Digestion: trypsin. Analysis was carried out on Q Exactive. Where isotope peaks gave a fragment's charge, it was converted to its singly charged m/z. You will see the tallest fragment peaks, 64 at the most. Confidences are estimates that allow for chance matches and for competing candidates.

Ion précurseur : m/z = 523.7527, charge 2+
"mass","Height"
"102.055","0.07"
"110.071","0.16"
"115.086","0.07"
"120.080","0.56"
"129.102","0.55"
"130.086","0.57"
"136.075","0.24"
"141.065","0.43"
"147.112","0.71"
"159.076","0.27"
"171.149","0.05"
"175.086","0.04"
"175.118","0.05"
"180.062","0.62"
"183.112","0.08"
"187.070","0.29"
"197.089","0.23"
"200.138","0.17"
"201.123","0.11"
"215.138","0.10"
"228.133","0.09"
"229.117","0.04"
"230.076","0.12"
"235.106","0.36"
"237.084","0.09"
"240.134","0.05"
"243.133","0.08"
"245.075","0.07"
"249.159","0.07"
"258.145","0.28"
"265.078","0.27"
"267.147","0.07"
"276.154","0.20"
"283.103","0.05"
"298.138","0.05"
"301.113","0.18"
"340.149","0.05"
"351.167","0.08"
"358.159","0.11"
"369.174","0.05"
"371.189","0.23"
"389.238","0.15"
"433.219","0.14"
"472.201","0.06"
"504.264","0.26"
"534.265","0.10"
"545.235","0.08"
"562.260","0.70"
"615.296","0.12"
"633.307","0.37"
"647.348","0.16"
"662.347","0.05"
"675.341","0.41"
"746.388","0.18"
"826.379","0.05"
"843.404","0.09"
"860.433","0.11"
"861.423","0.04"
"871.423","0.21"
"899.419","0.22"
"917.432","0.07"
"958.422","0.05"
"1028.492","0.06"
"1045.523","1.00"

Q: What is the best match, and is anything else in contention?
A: ADNLEDIEK
Certainty: confident, 99%

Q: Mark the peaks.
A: y1 = 147.11, y1-NH3 = 130.09, y1-H2O = 129.10, y5 = 633.31, b2 = 187.07, y2-H2O = 258.15, a2 = 159.08, y4 = 504.26, y2 = 276.15, b3 = 301.11, y6 = 746.39, y3 = 389.24, y5-H2O = 615.30, int. LED = 358.16, y7 = 860.43, y7-NH3 = 843.40, immonium E = 102.06, int. DNLE = 472.20, b3-H2O = 283.10, int. LED-H2O = 340.15

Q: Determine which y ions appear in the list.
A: y1, y2, y3, y4, y5, y6 and y7.

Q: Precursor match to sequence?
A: The calculated m/z comes out at 523.7537, for an error of -1.8 ppm.

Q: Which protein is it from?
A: Protein PBDC1 homolog (DASC09_061870, A0AAV5QXL3, Saccharomycopsis crataegensis), residues 11 to 19.